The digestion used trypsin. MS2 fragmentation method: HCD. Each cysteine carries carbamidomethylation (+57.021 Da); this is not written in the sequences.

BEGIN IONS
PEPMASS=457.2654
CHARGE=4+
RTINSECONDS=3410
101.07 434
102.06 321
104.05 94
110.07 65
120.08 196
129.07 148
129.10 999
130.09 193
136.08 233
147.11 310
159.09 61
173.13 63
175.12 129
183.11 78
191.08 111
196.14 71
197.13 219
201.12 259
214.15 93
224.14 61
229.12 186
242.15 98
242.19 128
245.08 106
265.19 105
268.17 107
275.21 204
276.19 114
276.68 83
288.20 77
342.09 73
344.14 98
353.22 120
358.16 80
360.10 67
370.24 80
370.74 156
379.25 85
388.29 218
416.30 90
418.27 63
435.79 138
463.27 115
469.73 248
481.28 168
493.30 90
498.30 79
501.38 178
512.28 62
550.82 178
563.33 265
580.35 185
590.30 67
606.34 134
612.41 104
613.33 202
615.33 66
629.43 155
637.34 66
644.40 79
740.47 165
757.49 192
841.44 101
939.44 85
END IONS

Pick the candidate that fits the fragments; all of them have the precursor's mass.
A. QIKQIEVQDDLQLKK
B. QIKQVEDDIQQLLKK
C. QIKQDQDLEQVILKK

Select B (QIKQVEDDIQQLLKK). Count the b and y ions that match: 7 for A, 15 for B and 8 for C.

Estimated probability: 99%
Peak assignments:
101.07: a1
102.06: imm E
129.10: y1-H2O
130.09: y1-NH3
147.11: y1
201.12: internal VE-CO
214.15: a2
224.14: b2-H2O
229.12: internal VE
242.15: b2
242.19: internal IK
245.08: internal ED
275.21: y2
342.09: internal EDD-H2O
344.14: internal VED
353.22: b3-NH3
360.10: internal EDD
370.24: b3
370.74: y6-NH3++
379.25: y6++
388.29: y3
435.79: y7++
469.73: b8-H2O++
481.28: b4-NH3
493.30: y8++
498.30: b4
501.38: y4
550.82: y9++
580.35: b5-NH3
590.30: b10-H2O++
606.34: y10-H2O++
612.41: y5-NH3
615.33: y10++
629.43: y5
740.47: y6-NH3
757.49: y6
841.44: b7
939.44: b8-NH3